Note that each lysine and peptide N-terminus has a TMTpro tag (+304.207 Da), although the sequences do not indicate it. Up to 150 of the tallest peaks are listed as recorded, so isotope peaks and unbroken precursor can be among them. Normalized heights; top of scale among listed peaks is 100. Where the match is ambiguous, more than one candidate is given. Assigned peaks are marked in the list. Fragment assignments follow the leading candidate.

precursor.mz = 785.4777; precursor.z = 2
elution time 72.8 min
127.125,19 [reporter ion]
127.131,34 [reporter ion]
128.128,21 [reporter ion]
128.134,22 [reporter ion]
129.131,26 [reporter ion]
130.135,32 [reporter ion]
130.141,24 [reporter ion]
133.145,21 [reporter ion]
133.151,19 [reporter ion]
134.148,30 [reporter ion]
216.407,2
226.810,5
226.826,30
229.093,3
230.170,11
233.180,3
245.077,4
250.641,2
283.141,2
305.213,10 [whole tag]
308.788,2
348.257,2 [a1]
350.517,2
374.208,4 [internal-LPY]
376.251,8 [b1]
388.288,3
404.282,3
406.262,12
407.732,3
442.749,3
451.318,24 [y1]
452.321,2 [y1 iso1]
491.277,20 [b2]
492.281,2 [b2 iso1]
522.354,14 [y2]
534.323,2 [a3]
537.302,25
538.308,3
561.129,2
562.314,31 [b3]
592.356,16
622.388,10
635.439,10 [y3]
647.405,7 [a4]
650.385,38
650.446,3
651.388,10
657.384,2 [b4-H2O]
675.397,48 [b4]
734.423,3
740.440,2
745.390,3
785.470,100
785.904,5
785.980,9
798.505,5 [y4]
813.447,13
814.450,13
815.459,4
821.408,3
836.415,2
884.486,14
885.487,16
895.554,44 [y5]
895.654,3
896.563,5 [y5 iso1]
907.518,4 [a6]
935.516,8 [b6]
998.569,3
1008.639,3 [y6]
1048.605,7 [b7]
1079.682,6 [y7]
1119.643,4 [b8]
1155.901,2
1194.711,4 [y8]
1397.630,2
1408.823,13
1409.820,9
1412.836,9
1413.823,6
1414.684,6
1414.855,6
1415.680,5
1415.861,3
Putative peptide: ADALPYLAK (confidence 0.99)
Mods: only the fixed ones | Molecular formula: C61[13C]14H122N12[15N]4O19 | Monoisotopic mass: 1568.9423 Da | Precursor error: -0.9 ppm | Backbone bonds with an ion: 8 of 8 | Source protein: AMP-ligase (Bd3151, Q6MIK4) | Location: 130-138 | Taxon: Bdellovibrio bacteriovorus | Observed mass: 1568.941 Da | Residues the ladder does not order: none

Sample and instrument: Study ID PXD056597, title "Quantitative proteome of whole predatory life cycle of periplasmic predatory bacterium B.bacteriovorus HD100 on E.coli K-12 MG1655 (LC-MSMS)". Sampled organism(s): Bdellovibrio bacteriovorus HD100. Sample conditions: strain: HD100 and K-12 MG1655; material: cell pellet; genotype: wild type; medium: Ca/HEPES buffer. Digest: trypsin. MS/MS acquired on Orbitrap Fusion Lumos.